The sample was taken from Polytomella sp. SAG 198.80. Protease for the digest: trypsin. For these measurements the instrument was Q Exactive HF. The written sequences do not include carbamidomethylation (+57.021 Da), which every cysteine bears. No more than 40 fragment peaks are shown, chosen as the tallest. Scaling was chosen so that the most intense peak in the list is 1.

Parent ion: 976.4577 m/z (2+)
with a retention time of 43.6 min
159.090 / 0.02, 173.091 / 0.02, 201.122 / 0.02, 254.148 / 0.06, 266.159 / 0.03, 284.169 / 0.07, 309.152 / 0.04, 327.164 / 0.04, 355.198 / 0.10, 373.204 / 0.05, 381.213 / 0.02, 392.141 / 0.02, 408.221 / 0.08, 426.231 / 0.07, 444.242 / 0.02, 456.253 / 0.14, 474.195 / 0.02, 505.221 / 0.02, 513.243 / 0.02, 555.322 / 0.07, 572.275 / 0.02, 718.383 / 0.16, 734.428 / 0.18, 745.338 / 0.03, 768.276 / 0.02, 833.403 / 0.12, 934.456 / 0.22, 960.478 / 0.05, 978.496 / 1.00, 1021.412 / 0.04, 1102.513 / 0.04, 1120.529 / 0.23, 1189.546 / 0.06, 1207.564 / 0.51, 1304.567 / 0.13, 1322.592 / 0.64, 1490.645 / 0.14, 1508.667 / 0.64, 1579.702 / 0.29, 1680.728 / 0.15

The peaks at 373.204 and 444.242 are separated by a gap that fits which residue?
Here the gap is 71.038, a match for alanine (A) with its residue mass of 71.037.

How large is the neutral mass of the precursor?
Evaluating 2 × (m/z − 1.00728) gives 1950.901 Da.

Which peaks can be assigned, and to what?
y(2) +HK	284.169
y(4) +TA	456.253
y(5) +V	555.322
y(6) +Y	718.383
y(7) +D	833.403
y(8) +T	934.456
y(9) +W	1120.529
y(10) +S	1207.564
y(11) +D	1322.592
y(12) +W	1508.667
y(13) +A	1579.702
b(2) +AT	173.091
b(4) +VT	373.204
b(5) +A	444.242
b(7) +WD	745.338
y(2)-H2O	266.159
y(9)-H2O	1102.513
y(10)-H2O	1189.546
y(11)-H2O	1304.567
y(12)-H2O	1490.645
b(3)-H2O	254.148
b(4)-H2O	355.198
b(5)-H2O	426.231
int(TV)	201.122
int(TAWD)	474.195
imm W	159.090

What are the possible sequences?
- ATVTAWDSWTDYVTAHK (very high, 99%)

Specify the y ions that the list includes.
y2, y4, y5, y6, y7, y8, y9, y10, y11, y12 and y13.

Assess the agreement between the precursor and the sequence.
Theoretical m/z = 976.4629, thus error = -5.3 ppm.